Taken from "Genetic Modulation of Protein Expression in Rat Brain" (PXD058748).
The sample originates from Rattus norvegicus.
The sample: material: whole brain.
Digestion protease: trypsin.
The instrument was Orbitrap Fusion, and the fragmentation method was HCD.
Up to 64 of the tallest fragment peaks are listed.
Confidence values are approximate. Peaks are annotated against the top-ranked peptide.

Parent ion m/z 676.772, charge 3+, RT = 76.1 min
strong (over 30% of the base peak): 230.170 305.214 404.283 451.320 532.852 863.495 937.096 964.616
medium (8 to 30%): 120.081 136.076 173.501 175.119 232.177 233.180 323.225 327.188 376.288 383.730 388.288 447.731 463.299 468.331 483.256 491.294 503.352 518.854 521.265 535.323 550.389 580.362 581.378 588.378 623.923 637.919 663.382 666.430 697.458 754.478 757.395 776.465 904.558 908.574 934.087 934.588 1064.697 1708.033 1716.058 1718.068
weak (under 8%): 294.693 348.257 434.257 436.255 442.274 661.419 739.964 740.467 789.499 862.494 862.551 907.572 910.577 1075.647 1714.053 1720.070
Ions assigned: {"451.32": "y(1)", "404.28": "b(1)", "305.21": "cleaved tag", "964.62": "y(6)", "532.85": "b(4)^2", "754.48": "y(4)", "376.29": "a(1)", "550.39": "y(2)", "503.35": "b(2)", "120.08": "Imm-F", "666.43": "b(7)^2", "581.38": "b(5)^2", "637.92": "b(6)^2", "1064.70": "b(4)", "468.33": "b(3)^2", "697.46": "y(3)", "1075.65": "y(7)-18", "740.47": "b(8)^2 isotope", "789.50": "b(9)^2", "661.42": "int. VK[TMTpro]E", "739.96": "b(8)^2"}
ID: [TMTpro]-VVK[TMTpro]EPLGFVK[TMTpro]
Confidence: firm
Theoretical neutral mass: 2027.2965 Da; Intensity explained: 46%